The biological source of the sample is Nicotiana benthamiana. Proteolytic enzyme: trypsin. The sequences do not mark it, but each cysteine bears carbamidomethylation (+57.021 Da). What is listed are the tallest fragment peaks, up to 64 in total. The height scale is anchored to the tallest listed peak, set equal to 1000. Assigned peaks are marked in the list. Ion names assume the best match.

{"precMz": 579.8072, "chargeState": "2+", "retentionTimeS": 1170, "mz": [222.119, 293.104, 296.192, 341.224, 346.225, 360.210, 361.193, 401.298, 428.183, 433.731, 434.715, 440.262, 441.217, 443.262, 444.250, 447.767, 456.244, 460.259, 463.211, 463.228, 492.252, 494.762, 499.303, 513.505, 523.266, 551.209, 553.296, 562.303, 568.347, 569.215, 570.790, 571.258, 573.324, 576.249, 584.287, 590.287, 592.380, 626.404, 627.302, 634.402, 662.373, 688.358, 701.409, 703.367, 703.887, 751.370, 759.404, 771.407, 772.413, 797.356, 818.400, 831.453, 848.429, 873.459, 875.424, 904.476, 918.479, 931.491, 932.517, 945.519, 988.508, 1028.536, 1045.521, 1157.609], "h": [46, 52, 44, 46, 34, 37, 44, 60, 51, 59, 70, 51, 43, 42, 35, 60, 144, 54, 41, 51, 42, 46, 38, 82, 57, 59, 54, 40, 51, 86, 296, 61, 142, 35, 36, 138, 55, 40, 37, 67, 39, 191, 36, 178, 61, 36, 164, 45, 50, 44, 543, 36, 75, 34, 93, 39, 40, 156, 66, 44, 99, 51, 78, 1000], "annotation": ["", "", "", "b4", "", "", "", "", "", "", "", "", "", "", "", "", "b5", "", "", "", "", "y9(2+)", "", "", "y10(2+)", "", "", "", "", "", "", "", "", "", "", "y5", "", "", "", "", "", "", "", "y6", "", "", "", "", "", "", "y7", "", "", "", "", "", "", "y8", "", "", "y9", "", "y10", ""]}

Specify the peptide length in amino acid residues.
It contains 11 residues.

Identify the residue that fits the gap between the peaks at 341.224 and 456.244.
gap=115.020; residue=aspartate (D); residue mass=115.027

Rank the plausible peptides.
1) LGGIDLQEASR	99%

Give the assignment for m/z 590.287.
Ion y5 is the peak at m/z 590.287: the last 5 residues (QEASR), charge 1+.

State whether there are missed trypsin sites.
Count: 0.